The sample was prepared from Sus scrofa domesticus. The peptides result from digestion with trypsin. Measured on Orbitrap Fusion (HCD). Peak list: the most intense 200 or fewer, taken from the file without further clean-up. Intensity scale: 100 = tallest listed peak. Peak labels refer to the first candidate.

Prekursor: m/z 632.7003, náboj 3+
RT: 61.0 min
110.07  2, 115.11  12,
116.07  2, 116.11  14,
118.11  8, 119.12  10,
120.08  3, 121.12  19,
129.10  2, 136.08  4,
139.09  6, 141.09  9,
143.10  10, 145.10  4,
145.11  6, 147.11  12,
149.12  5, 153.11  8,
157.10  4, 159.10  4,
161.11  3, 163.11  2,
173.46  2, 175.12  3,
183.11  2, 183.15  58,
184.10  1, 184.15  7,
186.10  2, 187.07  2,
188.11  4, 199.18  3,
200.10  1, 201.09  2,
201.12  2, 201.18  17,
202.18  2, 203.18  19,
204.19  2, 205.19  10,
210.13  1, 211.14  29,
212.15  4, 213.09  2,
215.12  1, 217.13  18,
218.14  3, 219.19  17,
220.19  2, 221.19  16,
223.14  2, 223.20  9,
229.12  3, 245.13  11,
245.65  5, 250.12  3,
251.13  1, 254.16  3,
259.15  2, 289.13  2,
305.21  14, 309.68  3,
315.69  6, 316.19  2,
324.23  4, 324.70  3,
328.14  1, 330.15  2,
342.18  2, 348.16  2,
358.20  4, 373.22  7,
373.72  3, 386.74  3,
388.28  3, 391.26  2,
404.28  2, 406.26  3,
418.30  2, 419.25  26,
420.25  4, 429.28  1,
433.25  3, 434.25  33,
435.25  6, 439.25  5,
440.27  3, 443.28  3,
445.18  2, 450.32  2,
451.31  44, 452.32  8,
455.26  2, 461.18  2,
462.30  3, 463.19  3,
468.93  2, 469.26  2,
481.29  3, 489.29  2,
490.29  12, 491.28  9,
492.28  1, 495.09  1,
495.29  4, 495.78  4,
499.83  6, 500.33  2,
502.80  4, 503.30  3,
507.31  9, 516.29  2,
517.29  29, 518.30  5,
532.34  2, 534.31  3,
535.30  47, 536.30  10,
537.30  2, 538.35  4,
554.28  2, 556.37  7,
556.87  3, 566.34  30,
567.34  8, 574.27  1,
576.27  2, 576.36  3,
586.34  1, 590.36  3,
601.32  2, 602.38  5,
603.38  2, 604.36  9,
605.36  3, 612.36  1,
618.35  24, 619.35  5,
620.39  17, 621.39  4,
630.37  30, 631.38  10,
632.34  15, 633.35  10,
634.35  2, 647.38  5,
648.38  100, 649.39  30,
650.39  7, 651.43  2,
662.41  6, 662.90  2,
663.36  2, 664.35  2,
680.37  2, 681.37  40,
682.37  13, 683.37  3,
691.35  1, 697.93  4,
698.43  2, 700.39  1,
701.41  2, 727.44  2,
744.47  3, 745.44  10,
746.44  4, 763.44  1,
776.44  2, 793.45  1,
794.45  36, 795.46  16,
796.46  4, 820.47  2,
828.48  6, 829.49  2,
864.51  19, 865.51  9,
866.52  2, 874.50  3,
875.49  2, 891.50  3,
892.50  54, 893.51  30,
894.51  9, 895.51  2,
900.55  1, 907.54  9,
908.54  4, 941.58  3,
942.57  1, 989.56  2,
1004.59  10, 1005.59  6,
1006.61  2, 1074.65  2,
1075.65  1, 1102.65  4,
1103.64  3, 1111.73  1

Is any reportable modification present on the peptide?
Yes. Modification list: an iTRAQ 8-plex tag on the N-terminus and an iTRAQ 8-plex tag on K11.

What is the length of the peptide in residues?
It has 11 residues.

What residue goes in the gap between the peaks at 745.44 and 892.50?
The spacing comes out at 147.06. That corresponds to phenylalanine (F), residue mass 147.07.

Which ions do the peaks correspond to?
115.11 -> tag reporter; 116.11 -> tag reporter; 118.11 -> tag reporter; 119.12 -> tag reporter; 121.12 -> tag reporter; 183.15 -> LP-CO internal; 184.15 -> LP-CO internal isotope; 201.12 -> ID-CO internal; 211.14 -> LP internal; 212.15 -> LP internal isotope; 217.13 -> PF-CO internal; 218.14 -> PF-CO internal isotope; 229.12 -> ID internal; 245.13 -> PF internal; 324.23 -> PII internal; 406.26 -> a1; 434.25 -> b1; 435.25 -> b1 isotope; 439.25 -> PIID internal; 451.31 -> y1; 452.32 -> y1 isotope; 455.26 -> LPFP internal; 502.80 -> y6++; 503.30 -> y6++ isotope; 507.31 -> a2; 517.29 -> b2-H2O; 518.30 -> b2-H2O isotope; 535.30 -> b2; 536.30 -> b2 isotope; 554.28 -> PIIDD internal; 566.34 -> y2; 567.34 -> y2 isotope; 620.39 -> a3; 621.39 -> a3 isotope; 630.37 -> b3-H2O; 631.38 -> b3-H2O isotope; 648.38 -> b3; 649.39 -> b3 isotope; 650.39 -> b3 2nd isotope; 663.36 -> y3-H2O; 681.37 -> y3; 682.37 -> y3 isotope; 683.37 -> PFPIID internal; 745.44 -> b4; 746.44 -> b4 isotope; 776.44 -> y4-H2O; 794.45 -> y4; 795.46 -> y4 isotope; 796.46 -> y4 2nd isotope; 864.51 -> a5; 865.51 -> a5 isotope; 866.52 -> a5 2nd isotope; 874.50 -> b5-H2O; 875.49 -> b5-H2O isotope; 892.50 -> b5; 893.51 -> b5 isotope; 894.51 -> b5 2nd isotope; 895.51 -> b5 3rd isotope; 907.54 -> y5; 908.54 -> y5 isotope; 989.56 -> b6; 1004.59 -> y6; 1005.59 -> y6 isotope; 1074.65 -> a7; 1075.65 -> a7 isotope; 1102.65 -> b7

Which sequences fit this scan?
  (itraq8)-ETLPFPIIDDK(itraq8) (99%)